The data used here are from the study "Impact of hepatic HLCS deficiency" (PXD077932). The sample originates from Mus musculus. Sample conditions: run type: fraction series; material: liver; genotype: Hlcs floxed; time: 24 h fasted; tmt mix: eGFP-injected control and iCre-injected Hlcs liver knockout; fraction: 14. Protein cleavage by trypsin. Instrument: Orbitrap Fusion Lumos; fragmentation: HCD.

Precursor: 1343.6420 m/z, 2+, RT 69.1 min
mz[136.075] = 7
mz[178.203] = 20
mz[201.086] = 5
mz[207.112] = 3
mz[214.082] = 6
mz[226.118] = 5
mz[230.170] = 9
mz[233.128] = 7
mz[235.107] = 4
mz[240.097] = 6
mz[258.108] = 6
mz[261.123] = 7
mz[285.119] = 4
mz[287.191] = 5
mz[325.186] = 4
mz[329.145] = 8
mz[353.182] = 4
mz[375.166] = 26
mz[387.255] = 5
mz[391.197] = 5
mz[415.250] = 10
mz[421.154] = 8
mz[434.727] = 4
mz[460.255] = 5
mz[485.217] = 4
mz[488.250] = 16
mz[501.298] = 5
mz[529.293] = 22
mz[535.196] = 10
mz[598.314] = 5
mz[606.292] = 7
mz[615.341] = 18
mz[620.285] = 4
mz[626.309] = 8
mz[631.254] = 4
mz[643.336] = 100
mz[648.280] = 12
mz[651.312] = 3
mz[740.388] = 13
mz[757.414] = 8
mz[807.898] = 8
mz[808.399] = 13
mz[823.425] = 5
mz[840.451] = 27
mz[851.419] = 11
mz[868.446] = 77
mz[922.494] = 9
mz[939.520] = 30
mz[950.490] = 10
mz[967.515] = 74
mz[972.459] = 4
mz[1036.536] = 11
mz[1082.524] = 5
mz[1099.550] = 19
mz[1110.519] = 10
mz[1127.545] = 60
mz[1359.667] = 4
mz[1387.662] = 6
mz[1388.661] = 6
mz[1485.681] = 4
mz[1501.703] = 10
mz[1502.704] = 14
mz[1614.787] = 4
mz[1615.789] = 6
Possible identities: {"(tmt)-GQNNPQVC(cam)PYNLYAEQLSGSAF": "99%"}
Mods: a TMT 6/10/11-plex tag on the N-terminus and carbamidomethylation on C8
Backbone bonds with an ion: 11 of 21
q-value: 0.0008
Taxon: Mus musculus
Termini: one end was not made by the enzyme
Stretches of unproven order: P9-Y10, Y13-F22
Assignments: 287.191 b_1+, 415.250 b_2+, 529.293 b_3+, 643.336 b_4+, 740.388 b_5+, 868.446 b_6+, 967.515 b_7+, 1127.545 b_8+, 1387.662 b_10+, 1501.703 b_11+, 1614.787 b_12+, 626.309 b_4-NH3+, 851.419 b_6-NH3+, 950.490 b_7-NH3+, 1110.519 b_8-NH3+, 387.255 a_2+, 501.298 a_3+, 615.341 a_4+, 840.451 a_6+, 939.520 a_7+, 1099.550 a_8+, 1359.667 a_10+, 201.086 internal AE, 207.112 internal YA-CO, 226.118 internal PQ, 233.128 internal PY-CO, 235.107 internal YA, 240.097 internal EQ-H2O, 258.108 internal EQ, 261.123 internal PY, 325.186 internal PQV, 329.145 internal AEQ, 375.166 internal PYN, 391.197 internal YNL, 421.154 internal C(cam)PY, 485.217 internal PQVC(cam), 488.250 internal PYNL, 535.196 internal C(cam)PYN, 651.312 internal PYNLY, 136.075 immonium Y, 230.170 whole tag, 1388.661 b_10+ 13C, 1502.704 b_11+ 13C, 1615.789 b_12+ 13C